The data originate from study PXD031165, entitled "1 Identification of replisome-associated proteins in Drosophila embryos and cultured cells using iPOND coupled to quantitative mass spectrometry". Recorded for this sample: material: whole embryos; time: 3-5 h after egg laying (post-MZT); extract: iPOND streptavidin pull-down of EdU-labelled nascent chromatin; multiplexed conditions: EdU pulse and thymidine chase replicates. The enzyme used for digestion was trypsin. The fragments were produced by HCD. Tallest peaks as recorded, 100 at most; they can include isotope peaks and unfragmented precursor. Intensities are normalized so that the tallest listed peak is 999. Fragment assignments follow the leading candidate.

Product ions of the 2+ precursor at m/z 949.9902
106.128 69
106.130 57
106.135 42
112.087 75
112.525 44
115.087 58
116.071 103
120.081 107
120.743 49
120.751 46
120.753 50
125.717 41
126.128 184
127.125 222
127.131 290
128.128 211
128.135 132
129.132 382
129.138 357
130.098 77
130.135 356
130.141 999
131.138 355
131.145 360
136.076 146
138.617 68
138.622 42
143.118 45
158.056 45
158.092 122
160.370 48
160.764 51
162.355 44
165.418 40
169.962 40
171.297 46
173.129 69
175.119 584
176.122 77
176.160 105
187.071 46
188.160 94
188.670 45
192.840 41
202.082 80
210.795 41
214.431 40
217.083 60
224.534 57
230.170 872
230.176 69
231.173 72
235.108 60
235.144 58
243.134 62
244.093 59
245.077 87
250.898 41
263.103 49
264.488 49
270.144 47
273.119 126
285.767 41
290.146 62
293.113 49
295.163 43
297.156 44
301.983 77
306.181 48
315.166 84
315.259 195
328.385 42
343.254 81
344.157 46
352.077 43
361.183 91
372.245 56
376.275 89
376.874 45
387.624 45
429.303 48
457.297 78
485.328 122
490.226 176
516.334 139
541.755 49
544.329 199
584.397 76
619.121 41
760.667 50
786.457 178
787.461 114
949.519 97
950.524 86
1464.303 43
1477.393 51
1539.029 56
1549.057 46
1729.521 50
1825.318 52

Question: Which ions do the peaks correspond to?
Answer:
m/z 130.141: tag reporter
m/z 230.170: cleaved tag
m/z 175.119: y1
m/z 129.132: tag reporter
m/z 131.145: tag reporter
m/z 129.138: tag reporter
m/z 130.135: tag reporter
m/z 131.138: tag reporter
m/z 127.131: tag reporter
m/z 127.125: tag reporter
m/z 128.128: tag reporter
m/z 544.329: b3
m/z 315.259: a1
m/z 126.128: tag reporter
m/z 786.457: b5
m/z 490.226: y4
m/z 136.076: Imm-Y
m/z 516.334: a3
m/z 128.135: tag reporter
m/z 273.119: y2-NH3
m/z 158.092: y1-NH3
m/z 787.461: b5 isotope
m/z 120.081: Imm-F
m/z 361.183: y3
m/z 315.166: internal NSI
m/z 343.254: b1
m/z 457.297: b2
m/z 176.122: y1 isotope
m/z 112.087: Imm-R-NH3
m/z 231.173: cleaved tag isotope
m/z 290.146: y2
m/z 429.303: a2
m/z 344.157: y3-NH3
m/z 297.156: internal NSI-H2O

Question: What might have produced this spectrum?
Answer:
* (+229.16)-LNSIEYVVFDEADR - 99%

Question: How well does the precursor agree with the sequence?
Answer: The computed m/z is 949.9885; the error is therefore +1.8 ppm.